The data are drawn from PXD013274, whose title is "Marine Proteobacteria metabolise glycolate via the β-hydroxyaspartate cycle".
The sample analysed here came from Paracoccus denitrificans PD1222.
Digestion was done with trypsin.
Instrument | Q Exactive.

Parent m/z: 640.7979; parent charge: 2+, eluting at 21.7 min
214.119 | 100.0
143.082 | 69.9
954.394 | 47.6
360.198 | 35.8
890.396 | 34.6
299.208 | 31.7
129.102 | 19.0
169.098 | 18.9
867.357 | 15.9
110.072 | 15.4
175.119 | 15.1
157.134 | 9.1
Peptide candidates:
1. AAALSGTM(ox)SDQGR, 0.99
Modified residues: oxidation on M8; Chemical formula: C49H85N17O21S; Theoretical neutral mass: 1279.5827 Da; Precursor error: -1.1 ppm; Matched intensity: 77%; Bonds covered: 6 of 12; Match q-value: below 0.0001; Protein match: Tetratricopeptide TPR_2 repeat protein (Pden_0424, A1AZ44); Observed mass: 1279.581 Da
Interpreted peaks: 143.082 = b2, 175.119 = y1, 214.119 = b3, 360.198 = y3, 867.357 = y8, 890.396 = y9-CH4SO, 954.394 = y9